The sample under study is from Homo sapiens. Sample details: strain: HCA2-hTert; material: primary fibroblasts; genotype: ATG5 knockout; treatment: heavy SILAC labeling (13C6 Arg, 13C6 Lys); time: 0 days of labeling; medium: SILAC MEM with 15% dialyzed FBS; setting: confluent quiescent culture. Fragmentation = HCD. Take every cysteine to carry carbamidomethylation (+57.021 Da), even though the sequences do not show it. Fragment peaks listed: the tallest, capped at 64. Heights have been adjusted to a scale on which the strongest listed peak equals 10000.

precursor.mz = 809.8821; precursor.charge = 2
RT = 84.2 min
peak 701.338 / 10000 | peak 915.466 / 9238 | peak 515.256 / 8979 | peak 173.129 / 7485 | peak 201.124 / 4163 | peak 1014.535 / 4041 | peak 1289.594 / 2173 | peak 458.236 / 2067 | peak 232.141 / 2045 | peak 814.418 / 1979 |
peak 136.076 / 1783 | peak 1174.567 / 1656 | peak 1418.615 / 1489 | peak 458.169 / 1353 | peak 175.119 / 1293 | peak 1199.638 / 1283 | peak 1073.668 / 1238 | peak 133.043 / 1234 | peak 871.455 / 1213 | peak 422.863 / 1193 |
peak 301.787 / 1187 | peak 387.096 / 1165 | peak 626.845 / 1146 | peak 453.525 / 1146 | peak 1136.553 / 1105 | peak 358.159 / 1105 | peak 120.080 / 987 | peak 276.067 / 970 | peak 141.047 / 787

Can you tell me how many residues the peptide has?
14 amino acid residues.

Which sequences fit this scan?
SLEDCVTIWGPEGR (0.99)

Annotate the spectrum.
133.043 imm C(cam), 173.129 a2, 175.119 y1, 201.124 b2, 232.141 y2, 276.067 int DC, 358.159 int LED, 458.236 y4, 515.256 y5, 701.338 y6, 814.418 y7, 915.466 y8, 1014.535 y9, 1174.567 y10, 1289.594 y11

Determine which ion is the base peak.
m/z 701.338 represents y6, namely the last 6 residues (WGPEGR), charge 1+.

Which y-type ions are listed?
y1, y2, y4, y5, y6, y7, y8, y9, y10 and y11.

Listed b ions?
b2.